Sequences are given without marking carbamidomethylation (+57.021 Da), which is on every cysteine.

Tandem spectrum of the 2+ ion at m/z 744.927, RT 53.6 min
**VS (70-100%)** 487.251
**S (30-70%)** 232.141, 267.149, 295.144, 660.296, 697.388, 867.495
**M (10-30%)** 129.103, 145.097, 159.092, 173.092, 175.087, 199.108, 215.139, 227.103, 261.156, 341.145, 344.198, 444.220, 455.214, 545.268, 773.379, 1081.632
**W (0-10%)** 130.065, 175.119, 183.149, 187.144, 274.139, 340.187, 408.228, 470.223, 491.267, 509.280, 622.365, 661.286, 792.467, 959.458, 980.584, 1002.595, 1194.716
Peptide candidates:
* FFLTLGLPIPENK | 0.99
Chemical formula: C73H113N15O18
Monoisotopic mass: 1487.8388 Da
Matched intensity: 64%
Protein: RCR-type E3 ubiquitin transferase (DDB_G0284853, Q54P29)
Organism: Dictyostelium discoideum
Precursor neutral mass: 1487.839 Da
Order not fixed by the main ion series: G6-L7, P8-I9, P10-E11, N12-K13
Fragment ions: 129.10 y1-H2O; 187.14 int LT-CO; 199.11 int PE-CO; 215.14 int LT; 227.10 int PE; 261.16 y2; 267.15 a2; 295.14 b2; 340.19 y6-H2O++; 341.15 int PEN; 408.23 b3; 470.22 y4-NH3; 487.25 y4; 491.27 b4-H2O; 509.28 b4; 622.37 b5; 697.39 y6; 792.47 b7; 867.50 y8; 980.58 y9; 1002.60 b9; 1081.63 y10; 1194.72 y11

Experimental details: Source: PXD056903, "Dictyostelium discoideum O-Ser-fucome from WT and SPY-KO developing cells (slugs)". The sample analysed here came from Dictyostelium discoideum. Anti-FOS antibody bead immunoprecipitation from CHAPS lysate, elution with methylfucoside in urea, reduction, alkylation, LysC/trypsin digestion, C18 cleanup; nanoLC 75 min gradient, Q Exactive Plus, stepped HCD, top 20. Conditions of this sample: strain: AX3; genotype: wild type; treatment: immunoprecipitation with anti-O-Ser-fucose antibody; extract: anti-FOS immunoprecipitate. For digestion, trypsin was used. Spectra were acquired by HCD fragmentation; the instrument was Q Exactive Plus.